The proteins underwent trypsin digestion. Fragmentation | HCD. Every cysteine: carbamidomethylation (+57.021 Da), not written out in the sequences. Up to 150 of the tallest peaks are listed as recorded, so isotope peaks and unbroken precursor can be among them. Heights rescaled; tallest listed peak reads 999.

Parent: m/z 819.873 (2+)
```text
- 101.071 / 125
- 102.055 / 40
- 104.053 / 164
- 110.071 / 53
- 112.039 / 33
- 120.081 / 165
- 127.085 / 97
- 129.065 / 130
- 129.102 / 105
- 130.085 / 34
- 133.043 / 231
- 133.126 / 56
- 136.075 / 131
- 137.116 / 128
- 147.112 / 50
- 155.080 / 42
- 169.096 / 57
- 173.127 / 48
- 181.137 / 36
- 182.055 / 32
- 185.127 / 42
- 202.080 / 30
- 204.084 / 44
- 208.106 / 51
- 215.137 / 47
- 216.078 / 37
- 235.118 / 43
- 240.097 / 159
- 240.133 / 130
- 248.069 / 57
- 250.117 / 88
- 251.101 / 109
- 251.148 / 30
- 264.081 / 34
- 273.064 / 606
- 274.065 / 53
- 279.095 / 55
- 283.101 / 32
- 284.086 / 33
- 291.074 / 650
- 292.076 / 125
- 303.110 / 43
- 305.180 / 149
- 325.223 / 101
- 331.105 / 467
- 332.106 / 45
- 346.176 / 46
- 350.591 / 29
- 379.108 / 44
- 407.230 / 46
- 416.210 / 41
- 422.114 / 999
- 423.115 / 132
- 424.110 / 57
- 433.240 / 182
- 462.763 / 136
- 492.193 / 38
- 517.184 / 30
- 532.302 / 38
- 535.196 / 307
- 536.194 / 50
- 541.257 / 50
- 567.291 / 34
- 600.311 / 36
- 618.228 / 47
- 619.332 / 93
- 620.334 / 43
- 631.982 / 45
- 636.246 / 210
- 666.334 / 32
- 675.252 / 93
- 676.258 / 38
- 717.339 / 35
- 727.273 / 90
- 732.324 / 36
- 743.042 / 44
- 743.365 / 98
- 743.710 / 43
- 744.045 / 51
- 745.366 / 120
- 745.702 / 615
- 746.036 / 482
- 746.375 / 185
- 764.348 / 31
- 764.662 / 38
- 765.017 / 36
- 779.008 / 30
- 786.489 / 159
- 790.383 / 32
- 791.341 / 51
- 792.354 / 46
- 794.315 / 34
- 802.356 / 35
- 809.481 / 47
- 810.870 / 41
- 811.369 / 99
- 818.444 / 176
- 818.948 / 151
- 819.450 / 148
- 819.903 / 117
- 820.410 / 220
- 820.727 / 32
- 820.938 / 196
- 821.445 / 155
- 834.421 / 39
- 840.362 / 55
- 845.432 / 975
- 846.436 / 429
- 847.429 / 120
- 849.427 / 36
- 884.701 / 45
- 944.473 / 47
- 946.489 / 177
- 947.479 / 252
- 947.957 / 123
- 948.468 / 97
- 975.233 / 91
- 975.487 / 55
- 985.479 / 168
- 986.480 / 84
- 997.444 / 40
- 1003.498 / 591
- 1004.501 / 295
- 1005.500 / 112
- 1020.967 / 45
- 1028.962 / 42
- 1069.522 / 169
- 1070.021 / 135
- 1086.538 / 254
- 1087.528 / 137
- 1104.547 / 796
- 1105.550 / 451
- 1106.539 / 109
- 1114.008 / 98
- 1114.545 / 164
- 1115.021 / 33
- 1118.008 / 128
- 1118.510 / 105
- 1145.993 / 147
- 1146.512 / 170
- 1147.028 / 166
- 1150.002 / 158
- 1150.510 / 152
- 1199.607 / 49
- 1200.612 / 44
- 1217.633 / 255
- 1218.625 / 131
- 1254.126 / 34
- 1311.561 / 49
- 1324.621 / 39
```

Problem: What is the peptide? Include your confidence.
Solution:
  [Carbamyl]-SCMLTGTPESVQSAK (confidence 99%)

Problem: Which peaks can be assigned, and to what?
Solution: imm(Q) (101.071), imm(E) (102.055), imm(M) (104.053), y1-H2O (129.102), y1-NH3 (130.085), imm(C(cam)) (133.043), y1 (147.112), int. LT (215.137), int. CM-CO (264.081), b2-H2O (273.064), b2-H2O M+1 (274.065), b2 (291.074), int. CM (292.076), y3 (305.180), int. MLT (346.176), y4-NH3 (416.210), b3 (422.114), b3 M+1 (423.115), y4 (433.240), b4-H2O (517.184), y5 (532.302), b4 (535.196), int. PESVQ (541.257), y12-H2O^2 (600.311), b5-H2O (618.228), y6 (619.332), y6 M+1 (620.334), b5 (636.246), b6-H2O (675.252), b6-H2O M+1 (676.258), b7 (794.315), precursor-H2O^2 (810.870), y8 (845.432), y8 M+1 (846.436), y10 (1003.498), y10 M+1 (1004.501), y10 M+2 (1005.500), y11-H2O (1086.538), y11-NH3 (1087.528), y11 (1104.547), y11 M+1 (1105.550), y12 (1217.633)

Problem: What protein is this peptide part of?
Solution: Far upstream element-binding protein 1 (FUBP1, Q96AE4), residues 147 to 161.

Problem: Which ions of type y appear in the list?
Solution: y1, y3, y4, y5, y6, y8, y10, y11 and y12.

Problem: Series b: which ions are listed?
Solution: b2, b3, b4, b5 and b7.